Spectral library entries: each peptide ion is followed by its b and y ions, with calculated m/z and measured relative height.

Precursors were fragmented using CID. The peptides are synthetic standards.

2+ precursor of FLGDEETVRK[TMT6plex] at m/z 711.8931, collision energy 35
[261.160,10](b2) [318.181,10](b3) [376.276,200](y1) [431.271,150](y5(2+)) [433.208,20](b4)
[495.793,1000](y6(2+)) [524.259,10](b9(2+)) [532.377,30](y2) [553.306,50](y7(2+)) [562.251,20](b5)
[581.817,170](y8(2+)) [631.445,50](y3) [638.359,180](y9(2+)) [691.293,130](b6) [732.493,40](y4)
[861.536,40](y5) [891.409,10](b8) [990.578,30](y6) [1047.510,70](b9) [1105.605,10](y7)
[1162.627,90](y8)

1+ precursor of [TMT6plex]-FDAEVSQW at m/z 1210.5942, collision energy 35
[377.239,50](b1) [420.188,10](y3) [492.266,530](b2) [563.303,200](b3) [692.345,1000](b4)
[791.414,950](b5) [834.363,10](y7) [878.446,470](b6) [1006.504,930](b7)

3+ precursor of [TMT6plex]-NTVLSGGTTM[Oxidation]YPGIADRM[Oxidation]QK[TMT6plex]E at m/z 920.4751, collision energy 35
[468.760,1000](y5(2+)) [544.329,500](b3) [657.413,500](b4) [744.445,500](b5) [850.421,500](y12(2+))
[900.945,1000](y13(2+)) [1108.548,500](y18(2+))